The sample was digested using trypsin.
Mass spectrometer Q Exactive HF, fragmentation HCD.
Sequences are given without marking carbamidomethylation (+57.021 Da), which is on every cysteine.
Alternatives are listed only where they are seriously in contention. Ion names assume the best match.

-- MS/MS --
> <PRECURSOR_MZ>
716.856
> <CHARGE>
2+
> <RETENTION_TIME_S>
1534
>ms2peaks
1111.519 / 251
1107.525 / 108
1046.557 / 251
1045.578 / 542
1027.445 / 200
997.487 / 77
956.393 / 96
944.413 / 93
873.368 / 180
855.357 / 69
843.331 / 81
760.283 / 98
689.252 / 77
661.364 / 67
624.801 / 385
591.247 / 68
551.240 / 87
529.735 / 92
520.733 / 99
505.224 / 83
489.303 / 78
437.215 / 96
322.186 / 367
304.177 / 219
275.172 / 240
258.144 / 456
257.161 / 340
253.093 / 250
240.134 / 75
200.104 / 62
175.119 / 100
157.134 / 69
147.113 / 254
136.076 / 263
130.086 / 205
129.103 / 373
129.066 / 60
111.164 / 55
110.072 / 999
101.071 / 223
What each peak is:
147.113: y(1)
275.172: y(2)
489.303: y(4)
1111.519: y(10)
624.801: y(11)²⁺
322.186: b(3)
437.215: b(4)
873.368: b(8)
944.413: b(9)
129.103: y(1)-H2O
130.086: y(1)-NH3
257.161: y(2)-H2O
258.144: y(2)-NH3
304.177: b(3)-H2O
591.247: b(6)-H2O
855.357: b(8)-H2O
1027.445: b(10)-H2O
157.134: a(2)
253.093: HD internal
101.071: Imm-Q
110.072: Imm-H
136.076: Imm-Y
Candidate: ALHDDGTYATIQK (confidence 0.99)
Elemental formula: C62H97N17O22 | Calculated mass: 1431.6994 Da | Explained intensity: 73% | Backbone bonds with an ion: 7 of 12 | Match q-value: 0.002 | Residues whose order the peaks leave open: A1-L2, D5-Y8, T10-I11